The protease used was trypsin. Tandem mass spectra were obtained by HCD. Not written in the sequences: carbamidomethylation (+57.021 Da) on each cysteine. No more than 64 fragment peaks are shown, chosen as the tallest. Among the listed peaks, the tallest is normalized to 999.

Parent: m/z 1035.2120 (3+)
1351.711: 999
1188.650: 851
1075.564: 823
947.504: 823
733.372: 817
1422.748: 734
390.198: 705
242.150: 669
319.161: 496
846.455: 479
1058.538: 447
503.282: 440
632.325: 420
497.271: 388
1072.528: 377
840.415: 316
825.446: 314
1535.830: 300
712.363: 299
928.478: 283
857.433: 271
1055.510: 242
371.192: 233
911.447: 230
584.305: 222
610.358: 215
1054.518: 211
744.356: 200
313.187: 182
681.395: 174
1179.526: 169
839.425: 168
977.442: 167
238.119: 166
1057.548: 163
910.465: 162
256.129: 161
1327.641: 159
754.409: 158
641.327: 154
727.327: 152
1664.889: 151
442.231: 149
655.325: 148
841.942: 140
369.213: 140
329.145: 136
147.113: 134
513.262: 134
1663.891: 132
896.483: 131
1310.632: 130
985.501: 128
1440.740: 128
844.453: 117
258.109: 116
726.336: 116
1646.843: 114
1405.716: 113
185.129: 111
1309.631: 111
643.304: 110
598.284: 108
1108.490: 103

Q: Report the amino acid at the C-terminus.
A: K, lysine.

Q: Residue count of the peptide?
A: Peptide length = 30 residues.

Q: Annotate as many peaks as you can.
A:
| m/z | ion |
|---|---|
| 147.113 | y1 +K |
| 319.161 | y3 +GD |
| 390.198 | y4 +A |
| 503.282 | y5 +I |
| 632.325 | y6 +E |
| 733.372 | y7 +T |
| 846.455 | y8 +L |
| 947.504 | y9 +T |
| 1075.564 | y10 +Q |
| 1188.650 | y11 +L |
| 1351.711 | y12 +Y |
| 1422.748 | y13 +A |
| 1535.830 | y14 +L |
| 1663.891 | y15 +Q |
| 242.150 | b2 +LQ |
| 371.192 | b3 +E |
| 442.231 | b4 +A |
| 643.304 | b6 +SN |
| 744.356 | b7 +T |
| 857.433 | b8 +L |
| 928.478 | b9 +A |
| 985.501 | b10 +G |
| 1072.528 | b11 +S |
| 1327.641 | b14 +PSA |
| 1440.740 | b15 +L |
| 1057.548 | y10-H2O |
| 1058.538 | y10-NH3 |
| 1405.716 | y13-NH3 |
| 726.336 | b7-H2O |
| 727.327 | b7-NH3 |
| 839.425 | b8-H2O |
| 840.415 | b8-NH3 |
| 910.465 | b9-H2O |
| 911.447 | b9-NH3 |
| 1054.518 | b11-H2O |
| 1055.510 | b11-NH3 |
| 1309.631 | b14-H2O |
| 1310.632 | b14-NH3 |
| 185.129 | int. LA |
| 238.119 | int. PSA-H2O |
| 256.129 | int. PSA |
| 258.109 | int. QE |
| 313.187 | int. ALQ |
| 329.145 | int. QEA |
| 369.213 | int. PSAL |
| 497.271 | int. PSALQ |
| 610.358 | int. PSALQL |
| 1664.889 | y15 M+1 |

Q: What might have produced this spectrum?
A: LQEASNTLAGSPSALQLAYLQTLTEIAGDK [0.99]

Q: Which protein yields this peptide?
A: Band 7 domain-containing protein (B9G79_07685, A0A1Z3N7P0, Bdellovibrio bacteriovorus), residues 197 to 226; number of other genes with the same peptide: 1.

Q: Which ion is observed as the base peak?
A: The ion at m/z 1351.711 is y12, corresponding to the last 12 residues (YLQTLTEIAGDK), charge 1+.

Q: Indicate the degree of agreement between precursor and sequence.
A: The calculated m/z equals 1035.2101; accordingly, the error equals +1.8 ppm.